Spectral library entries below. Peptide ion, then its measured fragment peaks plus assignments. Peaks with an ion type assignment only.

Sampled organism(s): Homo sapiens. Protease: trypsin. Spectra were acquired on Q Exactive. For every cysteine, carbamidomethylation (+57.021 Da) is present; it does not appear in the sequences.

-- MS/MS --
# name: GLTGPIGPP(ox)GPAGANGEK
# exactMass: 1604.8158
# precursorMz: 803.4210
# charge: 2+
m/z (Th) | intensity | assignment
---: | ---: | ---:
127.088 | 47 | int. GP-28
129.103 | 9 | y1-18
130.087 | 7 | y1-17
143.119 | 28 | a2
147.114 | 11 | y1
155.082 | 64 | int. GP
171.077 | 12 | int. P(ox)G
171.114 | 21 | b2
183.150 | 76 | int. PI-28
211.145 | 13 | int. PI
238.120 | 7 | int. TGP-18
254.151 | 6 | b3-18
256.130 | 15 | int. TGP
268.130 | 12 | int. GPP(ox)
268.167 | 24 | int. GPI
272.162 | 7 | b3
311.173 | 23 | b4-18
325.188 | 11 | int. GPIG
329.184 | 12 | b4
333.179 | 10 | y3
369.214 | 6 | int. LTGP
398.242 | 10 | a5
408.227 | 20 | b5-18
426.238 | 9 | b5
436.222 | 8 | int. PP(ox)GPA
447.222 | 15 | y4
457.225 | 10 | y10^2
467.227 | 9 | int. P(ox)GPAGA
493.243 | 9 | int. PP(ox)GPAG
505.752 | 34 | y11^2
518.260 | 6 | y5
521.311 | 9 | b6-18
534.263 | 6 | y12^2
575.282 | 22 | y6
578.333 | 9 | b7-18
639.332 | 10 | y14^2
743.373 | 21 | y8
800.394 | 28 | y9
896.420 | 9 | y10-17
913.442 | 65 | y10
992.488 | 7 | y11-18
993.472 | 8 | y11-17
1010.495 | 100 | y11
1049.504 | 7 | y12-18
1050.495 | 11 | y12-17
1067.517 | 99 | y12
1180.602 | 9 | y13
1277.653 | 9 | y14
1334.671 | 6 | y15
Match confidence: strong